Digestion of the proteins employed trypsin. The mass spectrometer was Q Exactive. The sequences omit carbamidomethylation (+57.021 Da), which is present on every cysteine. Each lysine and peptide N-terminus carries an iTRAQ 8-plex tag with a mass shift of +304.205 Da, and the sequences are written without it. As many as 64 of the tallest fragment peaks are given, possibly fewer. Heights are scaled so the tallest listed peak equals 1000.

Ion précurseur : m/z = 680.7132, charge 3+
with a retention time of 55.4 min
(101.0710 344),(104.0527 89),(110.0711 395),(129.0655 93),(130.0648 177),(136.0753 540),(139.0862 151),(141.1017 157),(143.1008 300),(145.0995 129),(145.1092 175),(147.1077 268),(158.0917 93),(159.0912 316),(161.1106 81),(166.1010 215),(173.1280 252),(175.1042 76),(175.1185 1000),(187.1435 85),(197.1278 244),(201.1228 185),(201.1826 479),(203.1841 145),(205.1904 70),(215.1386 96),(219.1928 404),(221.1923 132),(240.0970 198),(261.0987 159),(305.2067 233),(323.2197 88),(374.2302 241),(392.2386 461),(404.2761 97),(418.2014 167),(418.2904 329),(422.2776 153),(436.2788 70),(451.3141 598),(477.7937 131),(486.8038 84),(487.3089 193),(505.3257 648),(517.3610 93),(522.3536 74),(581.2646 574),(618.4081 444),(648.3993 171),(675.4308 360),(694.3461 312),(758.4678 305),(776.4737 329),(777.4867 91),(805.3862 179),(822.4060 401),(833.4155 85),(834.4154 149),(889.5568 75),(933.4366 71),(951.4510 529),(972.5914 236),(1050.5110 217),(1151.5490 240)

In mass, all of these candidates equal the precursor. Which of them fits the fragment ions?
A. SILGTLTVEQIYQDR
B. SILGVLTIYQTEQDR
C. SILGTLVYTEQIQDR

Option A. b and y ions with a match: 14 for A, 6 for B and 9 for C.

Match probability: 99%
Fragment assignments:
- y1, 175.1185
- b2, 505.3257
- y4, 581.2646
- imm. Y, 136.0753
- y7, 951.4510
- b1, 392.2386
- b3, 618.4081
- y6, 822.4060
- b4, 675.4308
- imm. Q, 101.0710
- b5, 776.4737
- y5, 694.3461
- b5-H2O, 758.4678
- TV-CO internal, 173.1280
- TL-H2O internal, 197.1278
- y9, 1151.5490
- b7-H2O, 972.5914
- y8, 1050.5110
- b2-H2O, 487.3089
- TV internal, 201.1228
- y6-NH3, 805.3862
- y3, 418.2014
- TL internal, 215.1386
- y1-NH3, 158.0917
- TL-CO internal, 187.1435
- b6, 889.5568
- y7-H2O, 933.4366